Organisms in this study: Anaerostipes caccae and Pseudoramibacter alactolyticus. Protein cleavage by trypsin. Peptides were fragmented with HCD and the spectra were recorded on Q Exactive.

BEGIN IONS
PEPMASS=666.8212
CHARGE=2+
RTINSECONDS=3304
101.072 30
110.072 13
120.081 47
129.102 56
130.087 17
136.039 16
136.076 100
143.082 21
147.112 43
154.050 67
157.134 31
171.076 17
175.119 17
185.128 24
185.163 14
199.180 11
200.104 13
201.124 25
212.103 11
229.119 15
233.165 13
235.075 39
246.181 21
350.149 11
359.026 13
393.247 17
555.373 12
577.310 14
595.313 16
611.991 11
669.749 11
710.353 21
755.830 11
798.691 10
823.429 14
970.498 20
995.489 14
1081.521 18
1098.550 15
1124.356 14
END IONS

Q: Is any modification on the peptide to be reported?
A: Yes. To report: oxidation on M2 and oxidation on W7.

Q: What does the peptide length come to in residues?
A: The peptide is 10 residues long.

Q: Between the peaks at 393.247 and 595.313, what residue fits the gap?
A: The spacing of 202.066 matches tryptophan (W) with oxidation, whose residue mass is 202.074.

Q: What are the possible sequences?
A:
* SM(ox)QFLDW(ox)FVK (90%)

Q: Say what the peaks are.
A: 101.072 [immonium Q], 120.081 [immonium F], 129.102 [y1-H2O+], 130.087 [y1-NH3+], 147.112 [y1+], 171.076 [b2-CH4SO+], 235.075 [b2+], 246.181 [y2+], 393.247 [y3+], 577.310 [y4-H2O+], 595.313 [y4+], 710.353 [y5+], 823.429 [y6+], 970.498 [y7+], 1081.521 [y8-NH3+], 1098.550 [y8+]

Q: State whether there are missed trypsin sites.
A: No missed sites.

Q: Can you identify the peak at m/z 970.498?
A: The annotation at m/z 970.498 is y7+, which stands for the last 7 residues (FLDWFVK), charge 1+.

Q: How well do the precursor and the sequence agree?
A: Theoretical m/z = 666.8183, thus error = +4.4 ppm.